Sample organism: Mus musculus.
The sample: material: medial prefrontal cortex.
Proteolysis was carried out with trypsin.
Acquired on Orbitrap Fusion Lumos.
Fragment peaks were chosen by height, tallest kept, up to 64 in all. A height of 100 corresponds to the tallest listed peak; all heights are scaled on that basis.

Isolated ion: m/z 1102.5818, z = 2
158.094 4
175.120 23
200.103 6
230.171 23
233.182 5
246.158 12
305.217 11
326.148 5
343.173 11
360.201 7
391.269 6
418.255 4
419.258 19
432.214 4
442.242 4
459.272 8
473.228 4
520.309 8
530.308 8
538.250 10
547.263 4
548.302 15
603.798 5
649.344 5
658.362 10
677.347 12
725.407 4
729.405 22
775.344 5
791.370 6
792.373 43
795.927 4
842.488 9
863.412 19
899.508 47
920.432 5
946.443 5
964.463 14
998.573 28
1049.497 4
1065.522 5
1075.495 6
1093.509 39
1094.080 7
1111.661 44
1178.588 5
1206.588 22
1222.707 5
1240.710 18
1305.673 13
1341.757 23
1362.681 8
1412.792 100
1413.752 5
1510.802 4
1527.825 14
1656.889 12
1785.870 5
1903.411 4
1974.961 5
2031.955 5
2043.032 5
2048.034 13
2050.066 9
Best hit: (+304.21)-NEEDATELVGLAQAVNAR
Confidence: confident
Intensity explained: 80%
Measured neutral mass: 2203.149 Da
Identified fragments: 175.120 is y1, 246.158 is y2, 360.201 is y3, 459.272 is y4, 530.308 is y5, 658.362 is y6, 729.405 is y7, 842.488 is y8, 899.508 is y9, 998.573 is y10, 1111.661 is y11, 1240.710 is y12, 1341.757 is y13, 1412.792 is y14, 1527.825 is y15, 419.258 is b1, 548.302 is b2, 677.347 is b3, 792.373 is b4, 863.412 is b5, 964.463 is b6, 1093.509 is b7, 1206.588 is b8, 1362.681 is b10, 158.094 is y1-17, 343.173 is y3-17, 442.242 is y4-17, 1222.707 is y12-18, 1510.802 is y15-17, 775.344 is b4-17, 946.443 is b6-18, 1075.495 is b7-18, 391.269 is a1, 520.309 is a2, 649.344 is a3, 1178.588 is a8, 1094.080 is p-17^2, 200.103 is int AQ, 305.217 is cleaved tag